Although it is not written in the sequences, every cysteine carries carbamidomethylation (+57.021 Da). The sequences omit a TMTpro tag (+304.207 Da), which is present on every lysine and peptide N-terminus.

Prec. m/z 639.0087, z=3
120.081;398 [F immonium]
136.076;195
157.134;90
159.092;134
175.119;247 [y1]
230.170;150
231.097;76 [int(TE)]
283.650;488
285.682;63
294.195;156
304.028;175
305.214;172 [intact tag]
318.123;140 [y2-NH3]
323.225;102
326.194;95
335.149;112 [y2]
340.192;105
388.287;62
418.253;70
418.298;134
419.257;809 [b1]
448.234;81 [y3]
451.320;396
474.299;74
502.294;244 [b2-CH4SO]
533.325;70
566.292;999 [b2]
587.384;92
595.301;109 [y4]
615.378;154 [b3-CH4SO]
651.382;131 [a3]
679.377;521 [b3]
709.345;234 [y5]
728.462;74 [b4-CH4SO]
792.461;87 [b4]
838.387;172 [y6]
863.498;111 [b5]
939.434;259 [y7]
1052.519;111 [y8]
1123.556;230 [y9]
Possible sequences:
1) NM[+15.9949]IIALTENFLCR (0.99)
Theoretical neutral mass: 1914.0028 Da
Precursor mass error: +0.8 ppm
Bonds covered: 12 of 12
Protein match: UDP-glucuronosyltransferase 1A1 (Ugt1a1, Q64550)
Measured neutral mass: 1914.004 Da

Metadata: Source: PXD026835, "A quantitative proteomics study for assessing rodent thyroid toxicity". The sample was prepared from Rattus norvegicus. Sample details: strain: Wistar (RjHan:WI), male; material: liver; fraction: 1. Proteolytic enzyme: trypsin. Spectra were acquired by HCD fragmentation; the instrument was Q Exactive HF.